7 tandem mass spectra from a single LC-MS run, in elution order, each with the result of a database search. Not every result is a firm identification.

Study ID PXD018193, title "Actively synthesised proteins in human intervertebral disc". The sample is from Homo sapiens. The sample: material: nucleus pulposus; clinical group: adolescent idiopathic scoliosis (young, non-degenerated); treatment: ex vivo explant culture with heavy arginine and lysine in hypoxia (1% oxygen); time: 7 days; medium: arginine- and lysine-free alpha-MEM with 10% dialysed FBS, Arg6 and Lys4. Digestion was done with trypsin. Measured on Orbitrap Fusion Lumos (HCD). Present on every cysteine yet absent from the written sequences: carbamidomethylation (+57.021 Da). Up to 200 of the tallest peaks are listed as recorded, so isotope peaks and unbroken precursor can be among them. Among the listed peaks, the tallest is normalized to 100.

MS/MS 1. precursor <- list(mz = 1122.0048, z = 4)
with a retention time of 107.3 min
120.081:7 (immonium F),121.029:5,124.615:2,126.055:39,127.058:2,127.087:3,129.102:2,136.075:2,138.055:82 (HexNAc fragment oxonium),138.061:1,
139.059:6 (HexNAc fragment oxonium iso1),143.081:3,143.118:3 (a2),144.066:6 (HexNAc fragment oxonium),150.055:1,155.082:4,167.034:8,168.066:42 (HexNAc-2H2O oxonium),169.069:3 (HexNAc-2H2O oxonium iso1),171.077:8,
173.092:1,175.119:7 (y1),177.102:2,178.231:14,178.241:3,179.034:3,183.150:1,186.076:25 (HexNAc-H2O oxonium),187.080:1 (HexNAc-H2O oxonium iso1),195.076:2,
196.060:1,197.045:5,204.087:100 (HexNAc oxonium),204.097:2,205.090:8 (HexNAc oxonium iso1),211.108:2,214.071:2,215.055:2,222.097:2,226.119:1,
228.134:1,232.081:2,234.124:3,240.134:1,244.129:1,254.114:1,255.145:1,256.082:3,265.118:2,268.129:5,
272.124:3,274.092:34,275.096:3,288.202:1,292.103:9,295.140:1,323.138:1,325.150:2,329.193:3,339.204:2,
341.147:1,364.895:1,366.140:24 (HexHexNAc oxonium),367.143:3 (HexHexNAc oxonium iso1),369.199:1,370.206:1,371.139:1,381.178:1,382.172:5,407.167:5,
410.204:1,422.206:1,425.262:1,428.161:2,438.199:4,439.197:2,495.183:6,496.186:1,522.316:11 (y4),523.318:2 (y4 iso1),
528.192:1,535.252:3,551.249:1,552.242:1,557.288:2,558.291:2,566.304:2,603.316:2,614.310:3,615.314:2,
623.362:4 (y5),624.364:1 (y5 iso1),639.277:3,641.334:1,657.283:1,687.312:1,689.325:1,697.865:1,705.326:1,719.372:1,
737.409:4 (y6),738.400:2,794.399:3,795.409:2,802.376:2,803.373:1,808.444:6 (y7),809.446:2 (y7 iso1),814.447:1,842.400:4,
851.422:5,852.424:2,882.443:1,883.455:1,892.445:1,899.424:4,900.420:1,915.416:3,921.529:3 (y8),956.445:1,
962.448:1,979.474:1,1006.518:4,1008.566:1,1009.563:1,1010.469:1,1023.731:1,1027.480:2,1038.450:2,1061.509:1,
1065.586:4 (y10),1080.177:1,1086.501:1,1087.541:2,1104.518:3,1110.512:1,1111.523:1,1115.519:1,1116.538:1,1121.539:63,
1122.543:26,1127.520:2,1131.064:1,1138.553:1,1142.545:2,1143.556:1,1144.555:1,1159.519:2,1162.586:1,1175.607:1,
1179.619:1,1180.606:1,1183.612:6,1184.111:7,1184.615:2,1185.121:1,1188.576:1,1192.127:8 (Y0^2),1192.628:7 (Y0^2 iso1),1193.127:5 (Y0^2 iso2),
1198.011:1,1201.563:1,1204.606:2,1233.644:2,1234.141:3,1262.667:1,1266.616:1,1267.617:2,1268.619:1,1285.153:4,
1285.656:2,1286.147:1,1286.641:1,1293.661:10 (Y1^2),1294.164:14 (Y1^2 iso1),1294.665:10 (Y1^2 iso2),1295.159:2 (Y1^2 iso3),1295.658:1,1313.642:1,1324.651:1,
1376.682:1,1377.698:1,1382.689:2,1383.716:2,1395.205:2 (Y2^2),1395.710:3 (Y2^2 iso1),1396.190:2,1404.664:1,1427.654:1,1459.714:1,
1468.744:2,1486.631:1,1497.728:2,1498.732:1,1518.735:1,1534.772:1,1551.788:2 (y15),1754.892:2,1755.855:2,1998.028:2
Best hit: LGLSFNSISAVDNGSLANTPHLR carrying about 2102 Da of N-glycan of unsettled composition (90%)

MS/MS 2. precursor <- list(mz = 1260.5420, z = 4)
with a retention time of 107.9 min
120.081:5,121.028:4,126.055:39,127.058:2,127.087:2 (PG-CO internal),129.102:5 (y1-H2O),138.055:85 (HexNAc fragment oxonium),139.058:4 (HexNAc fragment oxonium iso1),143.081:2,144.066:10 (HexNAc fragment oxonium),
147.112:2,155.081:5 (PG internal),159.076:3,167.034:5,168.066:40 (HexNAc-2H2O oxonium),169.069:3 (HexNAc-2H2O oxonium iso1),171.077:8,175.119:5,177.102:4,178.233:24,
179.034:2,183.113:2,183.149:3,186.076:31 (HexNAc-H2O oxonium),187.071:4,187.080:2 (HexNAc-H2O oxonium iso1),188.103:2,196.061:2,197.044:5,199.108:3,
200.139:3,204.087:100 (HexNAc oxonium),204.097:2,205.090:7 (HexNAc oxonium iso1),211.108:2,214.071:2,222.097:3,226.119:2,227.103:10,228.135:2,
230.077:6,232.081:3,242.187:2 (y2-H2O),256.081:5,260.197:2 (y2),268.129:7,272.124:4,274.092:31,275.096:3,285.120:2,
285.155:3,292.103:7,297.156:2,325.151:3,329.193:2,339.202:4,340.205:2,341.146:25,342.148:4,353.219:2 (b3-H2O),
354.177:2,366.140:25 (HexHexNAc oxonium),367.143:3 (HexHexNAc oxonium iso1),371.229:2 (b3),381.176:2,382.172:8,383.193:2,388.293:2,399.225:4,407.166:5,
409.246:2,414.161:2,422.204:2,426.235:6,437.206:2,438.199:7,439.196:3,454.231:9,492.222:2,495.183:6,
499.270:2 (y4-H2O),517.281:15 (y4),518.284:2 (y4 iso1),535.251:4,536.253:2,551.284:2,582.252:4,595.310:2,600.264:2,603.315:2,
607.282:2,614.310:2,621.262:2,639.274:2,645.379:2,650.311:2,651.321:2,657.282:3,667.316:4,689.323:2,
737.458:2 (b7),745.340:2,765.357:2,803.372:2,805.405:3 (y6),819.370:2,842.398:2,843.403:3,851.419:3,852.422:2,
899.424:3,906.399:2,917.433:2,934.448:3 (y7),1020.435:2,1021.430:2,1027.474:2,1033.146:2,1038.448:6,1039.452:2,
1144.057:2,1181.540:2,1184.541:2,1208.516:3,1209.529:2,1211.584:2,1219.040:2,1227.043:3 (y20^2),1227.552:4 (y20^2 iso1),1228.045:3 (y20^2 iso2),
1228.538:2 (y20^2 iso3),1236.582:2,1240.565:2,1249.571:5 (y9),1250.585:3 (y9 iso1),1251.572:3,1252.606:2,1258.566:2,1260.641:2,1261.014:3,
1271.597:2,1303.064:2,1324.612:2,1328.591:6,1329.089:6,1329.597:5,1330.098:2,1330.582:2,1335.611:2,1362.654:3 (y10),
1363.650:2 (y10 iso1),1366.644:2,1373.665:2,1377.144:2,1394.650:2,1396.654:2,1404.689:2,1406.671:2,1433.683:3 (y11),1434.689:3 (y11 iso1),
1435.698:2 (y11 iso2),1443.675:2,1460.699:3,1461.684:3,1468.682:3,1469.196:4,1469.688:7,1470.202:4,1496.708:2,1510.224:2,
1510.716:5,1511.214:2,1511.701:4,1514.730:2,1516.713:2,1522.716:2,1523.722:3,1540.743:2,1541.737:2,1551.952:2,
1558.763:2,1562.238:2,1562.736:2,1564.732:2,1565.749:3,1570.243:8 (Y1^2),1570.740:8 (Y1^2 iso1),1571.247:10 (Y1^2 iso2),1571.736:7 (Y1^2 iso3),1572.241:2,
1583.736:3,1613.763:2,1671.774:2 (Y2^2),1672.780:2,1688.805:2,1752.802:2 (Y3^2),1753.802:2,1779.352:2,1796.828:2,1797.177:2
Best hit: LKELPGVCNETMMALWEECKPCLK with an N-glycan of about 2102 Da, composition not settled, taking the precursor as the M+1 isotope peak (90%)

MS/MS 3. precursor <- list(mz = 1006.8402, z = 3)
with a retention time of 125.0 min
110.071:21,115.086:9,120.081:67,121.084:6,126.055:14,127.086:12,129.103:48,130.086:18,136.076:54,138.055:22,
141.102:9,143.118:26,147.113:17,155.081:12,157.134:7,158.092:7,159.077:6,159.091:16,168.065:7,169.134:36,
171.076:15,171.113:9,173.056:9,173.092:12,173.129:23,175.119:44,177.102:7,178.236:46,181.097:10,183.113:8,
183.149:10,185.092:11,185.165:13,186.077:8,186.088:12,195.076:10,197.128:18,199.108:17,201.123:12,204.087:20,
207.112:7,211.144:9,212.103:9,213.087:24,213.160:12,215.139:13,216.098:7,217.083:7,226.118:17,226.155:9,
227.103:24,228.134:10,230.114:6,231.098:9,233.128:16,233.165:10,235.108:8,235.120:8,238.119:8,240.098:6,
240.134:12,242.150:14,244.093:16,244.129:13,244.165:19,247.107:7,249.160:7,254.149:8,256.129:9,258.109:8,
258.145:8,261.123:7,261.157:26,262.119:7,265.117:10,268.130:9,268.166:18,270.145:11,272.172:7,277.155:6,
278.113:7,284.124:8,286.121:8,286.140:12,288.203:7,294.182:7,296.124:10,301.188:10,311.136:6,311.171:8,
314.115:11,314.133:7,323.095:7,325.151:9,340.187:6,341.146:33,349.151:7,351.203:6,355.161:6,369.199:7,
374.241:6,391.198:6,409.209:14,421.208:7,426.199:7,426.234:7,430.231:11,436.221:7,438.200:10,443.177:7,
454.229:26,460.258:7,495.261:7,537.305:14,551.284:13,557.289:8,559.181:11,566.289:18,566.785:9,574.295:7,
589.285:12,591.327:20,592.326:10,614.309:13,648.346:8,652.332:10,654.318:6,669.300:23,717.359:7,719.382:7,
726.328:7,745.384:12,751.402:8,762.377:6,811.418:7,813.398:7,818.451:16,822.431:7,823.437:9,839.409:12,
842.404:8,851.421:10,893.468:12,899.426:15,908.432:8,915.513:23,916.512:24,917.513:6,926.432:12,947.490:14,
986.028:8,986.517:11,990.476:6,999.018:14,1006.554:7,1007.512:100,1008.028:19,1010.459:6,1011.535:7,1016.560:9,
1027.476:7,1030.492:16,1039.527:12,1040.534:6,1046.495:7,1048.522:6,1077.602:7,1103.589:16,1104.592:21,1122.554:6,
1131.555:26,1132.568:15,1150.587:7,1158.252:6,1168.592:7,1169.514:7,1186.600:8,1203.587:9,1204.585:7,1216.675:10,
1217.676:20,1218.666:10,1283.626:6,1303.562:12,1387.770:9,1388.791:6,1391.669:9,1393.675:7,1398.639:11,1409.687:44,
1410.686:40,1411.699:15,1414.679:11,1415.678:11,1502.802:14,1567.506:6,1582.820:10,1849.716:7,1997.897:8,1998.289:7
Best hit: none found

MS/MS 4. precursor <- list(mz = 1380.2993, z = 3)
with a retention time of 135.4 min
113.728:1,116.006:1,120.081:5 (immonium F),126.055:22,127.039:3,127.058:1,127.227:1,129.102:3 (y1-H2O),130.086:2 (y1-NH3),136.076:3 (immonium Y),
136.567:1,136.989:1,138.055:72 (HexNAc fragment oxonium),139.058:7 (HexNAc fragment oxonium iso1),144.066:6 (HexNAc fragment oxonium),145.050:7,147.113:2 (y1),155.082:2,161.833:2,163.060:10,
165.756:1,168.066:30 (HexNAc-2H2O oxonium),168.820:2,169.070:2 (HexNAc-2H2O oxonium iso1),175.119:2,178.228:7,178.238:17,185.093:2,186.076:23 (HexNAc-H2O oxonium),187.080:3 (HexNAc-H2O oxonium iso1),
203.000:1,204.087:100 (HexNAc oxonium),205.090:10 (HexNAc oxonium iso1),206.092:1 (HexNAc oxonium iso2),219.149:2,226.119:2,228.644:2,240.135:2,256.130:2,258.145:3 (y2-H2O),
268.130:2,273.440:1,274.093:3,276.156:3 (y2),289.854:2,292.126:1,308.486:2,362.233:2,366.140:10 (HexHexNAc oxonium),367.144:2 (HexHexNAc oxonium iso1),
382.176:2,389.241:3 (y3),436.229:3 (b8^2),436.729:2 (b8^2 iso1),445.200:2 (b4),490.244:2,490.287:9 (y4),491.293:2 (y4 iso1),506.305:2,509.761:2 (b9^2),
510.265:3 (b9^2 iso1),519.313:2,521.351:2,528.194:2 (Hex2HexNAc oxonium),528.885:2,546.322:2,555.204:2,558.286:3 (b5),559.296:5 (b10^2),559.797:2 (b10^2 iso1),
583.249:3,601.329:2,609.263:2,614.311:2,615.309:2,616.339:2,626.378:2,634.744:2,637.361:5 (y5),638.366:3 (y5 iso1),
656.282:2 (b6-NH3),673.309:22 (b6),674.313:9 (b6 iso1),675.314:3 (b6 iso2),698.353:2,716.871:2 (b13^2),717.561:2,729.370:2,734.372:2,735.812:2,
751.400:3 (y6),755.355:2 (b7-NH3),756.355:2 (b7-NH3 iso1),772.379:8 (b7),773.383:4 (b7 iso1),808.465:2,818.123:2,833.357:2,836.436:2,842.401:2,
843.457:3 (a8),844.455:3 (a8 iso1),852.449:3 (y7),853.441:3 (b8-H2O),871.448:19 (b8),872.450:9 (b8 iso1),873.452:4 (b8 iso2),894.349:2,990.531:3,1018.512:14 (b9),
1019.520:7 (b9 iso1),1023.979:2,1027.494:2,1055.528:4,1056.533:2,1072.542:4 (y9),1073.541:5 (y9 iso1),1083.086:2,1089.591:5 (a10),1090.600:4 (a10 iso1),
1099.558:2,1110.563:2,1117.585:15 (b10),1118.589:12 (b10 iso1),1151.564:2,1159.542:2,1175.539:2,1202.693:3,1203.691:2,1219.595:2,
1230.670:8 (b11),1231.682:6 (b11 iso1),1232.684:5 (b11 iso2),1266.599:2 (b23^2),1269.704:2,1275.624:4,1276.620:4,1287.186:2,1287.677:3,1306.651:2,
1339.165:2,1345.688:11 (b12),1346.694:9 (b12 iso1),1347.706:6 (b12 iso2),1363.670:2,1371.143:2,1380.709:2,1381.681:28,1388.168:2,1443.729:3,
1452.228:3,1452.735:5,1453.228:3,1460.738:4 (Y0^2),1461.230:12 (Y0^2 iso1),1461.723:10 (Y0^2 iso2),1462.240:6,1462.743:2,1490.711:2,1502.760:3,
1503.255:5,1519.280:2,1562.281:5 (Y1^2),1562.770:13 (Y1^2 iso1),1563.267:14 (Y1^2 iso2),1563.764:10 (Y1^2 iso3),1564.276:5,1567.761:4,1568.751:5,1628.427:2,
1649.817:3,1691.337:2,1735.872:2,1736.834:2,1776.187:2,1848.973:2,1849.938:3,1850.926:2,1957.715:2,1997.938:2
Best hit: RCGALDVVFVIDSSESIGYTN[Glycan:HexNAc2Hex5]FTLEK as its M+2 isotope (90%)
PTMs: an N-glycan of composition HexNAc2Hex5 on N21 | Chemical formula: C175H278N34O78S | Calculated monoisotopic mass: 4135.8553 Da | Protein: Collagen alpha-2(VI) chain (COL6A2, P12110)

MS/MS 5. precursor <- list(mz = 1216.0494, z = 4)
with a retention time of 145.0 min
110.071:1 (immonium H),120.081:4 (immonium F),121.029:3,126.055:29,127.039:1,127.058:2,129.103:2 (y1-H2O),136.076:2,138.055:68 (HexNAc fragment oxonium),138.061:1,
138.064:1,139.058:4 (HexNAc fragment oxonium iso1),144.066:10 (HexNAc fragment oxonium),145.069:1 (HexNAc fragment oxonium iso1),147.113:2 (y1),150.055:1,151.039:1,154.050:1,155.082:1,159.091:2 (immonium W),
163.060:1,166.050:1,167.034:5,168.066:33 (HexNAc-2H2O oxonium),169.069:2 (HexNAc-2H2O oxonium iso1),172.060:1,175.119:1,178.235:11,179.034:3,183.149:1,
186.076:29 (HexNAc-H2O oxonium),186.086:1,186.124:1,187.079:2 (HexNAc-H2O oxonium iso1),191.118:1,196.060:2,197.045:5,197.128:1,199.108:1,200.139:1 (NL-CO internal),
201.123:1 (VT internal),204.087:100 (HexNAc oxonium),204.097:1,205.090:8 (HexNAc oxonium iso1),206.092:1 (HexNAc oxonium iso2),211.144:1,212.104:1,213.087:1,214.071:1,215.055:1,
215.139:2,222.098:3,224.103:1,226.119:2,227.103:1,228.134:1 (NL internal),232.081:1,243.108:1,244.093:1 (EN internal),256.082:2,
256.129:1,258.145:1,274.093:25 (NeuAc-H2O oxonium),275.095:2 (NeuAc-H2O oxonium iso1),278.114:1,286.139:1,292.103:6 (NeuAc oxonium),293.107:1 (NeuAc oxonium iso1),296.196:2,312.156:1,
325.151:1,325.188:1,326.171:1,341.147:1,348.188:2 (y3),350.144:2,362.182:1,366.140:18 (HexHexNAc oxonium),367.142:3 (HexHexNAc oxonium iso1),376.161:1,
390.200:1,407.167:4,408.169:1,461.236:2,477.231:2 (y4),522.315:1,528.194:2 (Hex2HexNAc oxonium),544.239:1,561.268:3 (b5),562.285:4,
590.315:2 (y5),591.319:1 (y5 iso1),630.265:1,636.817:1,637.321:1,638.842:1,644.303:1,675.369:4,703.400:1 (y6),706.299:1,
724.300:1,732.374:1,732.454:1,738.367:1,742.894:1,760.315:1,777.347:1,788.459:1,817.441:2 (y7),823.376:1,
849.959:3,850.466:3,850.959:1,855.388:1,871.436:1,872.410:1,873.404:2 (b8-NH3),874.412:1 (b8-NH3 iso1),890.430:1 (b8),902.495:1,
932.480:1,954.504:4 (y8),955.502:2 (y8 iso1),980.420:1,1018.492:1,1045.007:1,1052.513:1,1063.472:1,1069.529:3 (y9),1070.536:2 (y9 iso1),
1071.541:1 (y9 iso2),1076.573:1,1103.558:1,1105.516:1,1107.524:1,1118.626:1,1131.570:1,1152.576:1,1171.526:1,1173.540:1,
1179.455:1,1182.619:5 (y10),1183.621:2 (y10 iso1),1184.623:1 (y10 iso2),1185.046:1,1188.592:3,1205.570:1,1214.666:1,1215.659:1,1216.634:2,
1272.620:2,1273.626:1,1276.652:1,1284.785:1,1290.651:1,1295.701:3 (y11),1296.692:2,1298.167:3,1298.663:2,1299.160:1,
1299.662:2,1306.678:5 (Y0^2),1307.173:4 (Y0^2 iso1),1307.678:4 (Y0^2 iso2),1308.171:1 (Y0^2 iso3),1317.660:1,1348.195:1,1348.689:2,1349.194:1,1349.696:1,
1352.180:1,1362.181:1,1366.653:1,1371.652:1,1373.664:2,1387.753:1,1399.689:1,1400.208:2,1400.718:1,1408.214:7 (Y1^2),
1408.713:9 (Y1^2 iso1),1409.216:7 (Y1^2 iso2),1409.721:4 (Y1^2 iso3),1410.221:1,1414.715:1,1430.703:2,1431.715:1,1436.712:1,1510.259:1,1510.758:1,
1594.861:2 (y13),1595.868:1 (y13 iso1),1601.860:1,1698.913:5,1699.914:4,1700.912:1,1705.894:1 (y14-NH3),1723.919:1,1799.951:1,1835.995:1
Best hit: AFENVTDLQWLILDHNLLENSK, glycosylated (about 2247 Da of glycan, composition uncertain), taking the precursor as the M+2 isotope peak (90%)

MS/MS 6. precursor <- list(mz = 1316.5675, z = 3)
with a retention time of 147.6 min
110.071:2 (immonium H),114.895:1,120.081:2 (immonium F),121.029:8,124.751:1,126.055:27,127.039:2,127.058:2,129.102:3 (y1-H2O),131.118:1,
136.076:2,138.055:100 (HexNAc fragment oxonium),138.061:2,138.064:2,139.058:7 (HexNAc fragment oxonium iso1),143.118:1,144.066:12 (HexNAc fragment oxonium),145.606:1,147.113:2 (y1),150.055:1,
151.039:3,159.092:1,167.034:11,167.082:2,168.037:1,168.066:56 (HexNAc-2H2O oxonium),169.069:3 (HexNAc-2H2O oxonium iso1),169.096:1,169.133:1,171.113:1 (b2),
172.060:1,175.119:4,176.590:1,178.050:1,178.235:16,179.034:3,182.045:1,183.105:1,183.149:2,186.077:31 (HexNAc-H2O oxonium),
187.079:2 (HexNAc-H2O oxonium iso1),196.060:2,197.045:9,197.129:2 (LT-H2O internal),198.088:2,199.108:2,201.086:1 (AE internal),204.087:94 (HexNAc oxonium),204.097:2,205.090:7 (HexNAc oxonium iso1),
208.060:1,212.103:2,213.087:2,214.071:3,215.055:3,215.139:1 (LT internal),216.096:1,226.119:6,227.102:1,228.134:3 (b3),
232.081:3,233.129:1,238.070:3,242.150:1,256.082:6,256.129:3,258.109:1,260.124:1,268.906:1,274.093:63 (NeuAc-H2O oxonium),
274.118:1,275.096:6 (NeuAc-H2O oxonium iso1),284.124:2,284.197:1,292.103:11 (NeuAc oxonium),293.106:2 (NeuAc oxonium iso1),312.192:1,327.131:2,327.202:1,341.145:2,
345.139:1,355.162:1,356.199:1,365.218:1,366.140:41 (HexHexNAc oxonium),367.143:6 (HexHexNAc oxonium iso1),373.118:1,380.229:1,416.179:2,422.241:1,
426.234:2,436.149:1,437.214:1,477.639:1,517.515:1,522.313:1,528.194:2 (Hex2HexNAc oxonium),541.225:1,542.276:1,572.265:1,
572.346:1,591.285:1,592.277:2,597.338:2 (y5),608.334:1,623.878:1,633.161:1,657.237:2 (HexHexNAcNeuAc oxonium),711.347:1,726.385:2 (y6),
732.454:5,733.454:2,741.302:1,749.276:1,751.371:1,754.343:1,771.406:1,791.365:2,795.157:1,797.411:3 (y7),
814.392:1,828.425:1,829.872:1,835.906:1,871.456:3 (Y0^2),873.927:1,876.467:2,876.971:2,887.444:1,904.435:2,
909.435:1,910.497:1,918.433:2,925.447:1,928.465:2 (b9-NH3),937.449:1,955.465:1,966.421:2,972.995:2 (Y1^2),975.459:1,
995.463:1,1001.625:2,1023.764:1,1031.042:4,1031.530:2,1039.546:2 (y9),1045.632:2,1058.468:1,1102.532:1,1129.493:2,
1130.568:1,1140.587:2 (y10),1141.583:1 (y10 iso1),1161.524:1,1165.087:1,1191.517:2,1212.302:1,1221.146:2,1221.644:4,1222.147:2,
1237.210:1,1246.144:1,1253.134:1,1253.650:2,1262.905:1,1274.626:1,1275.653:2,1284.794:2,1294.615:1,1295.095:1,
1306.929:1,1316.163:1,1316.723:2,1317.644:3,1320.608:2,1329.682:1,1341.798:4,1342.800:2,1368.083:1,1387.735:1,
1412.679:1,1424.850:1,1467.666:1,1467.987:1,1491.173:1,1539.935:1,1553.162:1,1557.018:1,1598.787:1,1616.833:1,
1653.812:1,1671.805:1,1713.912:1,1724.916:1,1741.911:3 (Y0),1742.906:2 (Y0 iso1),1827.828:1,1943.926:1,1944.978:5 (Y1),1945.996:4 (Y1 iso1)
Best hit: GLGFN[Glycan:HexNAc4Hex5NeuAc2]LTELAEAEIHK as its M+1 isotope (90%)
PTMs: an N-glycan of composition HexNAc4Hex5NeuAc2 on N5 | Chemical formula: C162H260N26O86 | Calculated monoisotopic mass: 3945.6771 Da | Protein: Alpha-1-antiproteinase (SERPINA1, P34955)

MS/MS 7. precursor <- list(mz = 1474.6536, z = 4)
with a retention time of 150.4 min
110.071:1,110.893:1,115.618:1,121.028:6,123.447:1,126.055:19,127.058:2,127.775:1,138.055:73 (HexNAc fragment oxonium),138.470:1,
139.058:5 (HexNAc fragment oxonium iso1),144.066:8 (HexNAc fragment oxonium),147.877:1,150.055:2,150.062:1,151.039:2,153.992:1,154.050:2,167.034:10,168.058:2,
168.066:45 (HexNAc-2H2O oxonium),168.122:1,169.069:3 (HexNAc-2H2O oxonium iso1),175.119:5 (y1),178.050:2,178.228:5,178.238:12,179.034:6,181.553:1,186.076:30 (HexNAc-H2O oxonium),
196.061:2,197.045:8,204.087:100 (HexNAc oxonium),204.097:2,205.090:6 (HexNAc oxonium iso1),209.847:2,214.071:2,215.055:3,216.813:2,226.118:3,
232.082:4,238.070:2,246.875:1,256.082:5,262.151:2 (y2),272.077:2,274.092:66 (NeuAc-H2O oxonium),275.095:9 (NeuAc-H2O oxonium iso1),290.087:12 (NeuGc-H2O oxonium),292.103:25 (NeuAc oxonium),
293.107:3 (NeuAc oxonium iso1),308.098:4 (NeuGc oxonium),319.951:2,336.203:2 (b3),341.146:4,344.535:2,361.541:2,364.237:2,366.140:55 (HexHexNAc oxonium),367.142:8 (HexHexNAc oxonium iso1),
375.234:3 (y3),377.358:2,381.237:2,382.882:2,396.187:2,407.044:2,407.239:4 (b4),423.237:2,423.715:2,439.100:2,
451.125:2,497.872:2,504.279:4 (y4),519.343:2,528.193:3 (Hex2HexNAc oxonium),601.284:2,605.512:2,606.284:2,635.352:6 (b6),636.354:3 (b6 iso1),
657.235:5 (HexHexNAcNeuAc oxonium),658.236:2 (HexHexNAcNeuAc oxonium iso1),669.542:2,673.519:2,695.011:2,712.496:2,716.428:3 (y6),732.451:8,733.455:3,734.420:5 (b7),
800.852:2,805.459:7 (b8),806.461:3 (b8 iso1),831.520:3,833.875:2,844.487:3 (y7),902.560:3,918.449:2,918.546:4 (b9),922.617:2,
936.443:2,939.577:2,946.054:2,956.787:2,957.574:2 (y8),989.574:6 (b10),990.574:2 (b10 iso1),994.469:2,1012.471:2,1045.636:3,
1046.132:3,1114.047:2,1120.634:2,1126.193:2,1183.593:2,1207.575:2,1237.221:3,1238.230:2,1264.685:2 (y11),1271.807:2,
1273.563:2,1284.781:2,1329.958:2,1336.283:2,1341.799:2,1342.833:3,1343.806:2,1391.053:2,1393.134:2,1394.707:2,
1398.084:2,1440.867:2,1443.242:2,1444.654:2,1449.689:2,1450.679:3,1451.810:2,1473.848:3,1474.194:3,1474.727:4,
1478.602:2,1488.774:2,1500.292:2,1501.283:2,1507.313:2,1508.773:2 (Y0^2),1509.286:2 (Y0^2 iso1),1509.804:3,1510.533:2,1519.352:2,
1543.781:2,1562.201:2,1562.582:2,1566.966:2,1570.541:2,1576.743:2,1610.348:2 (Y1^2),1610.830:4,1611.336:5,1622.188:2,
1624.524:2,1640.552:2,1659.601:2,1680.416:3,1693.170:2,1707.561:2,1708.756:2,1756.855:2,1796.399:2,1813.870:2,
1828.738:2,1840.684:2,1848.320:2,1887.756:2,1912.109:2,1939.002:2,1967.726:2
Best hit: VVHAVEVALATFNAESN[Glycan:HexNAc5Hex6NeuAc2NeuGc1]GSYLQLVEISR as its M+2 isotope (90%)
PTMs: an N-glycan of composition HexNAc5Hex6NeuAc2NeuGc1 on N17 | Chemical formula: C243H390N44O123 | Calculated monoisotopic mass: 5892.5615 Da | Protein: Alpha-2-HS-glycoprotein (AHSG, P12763)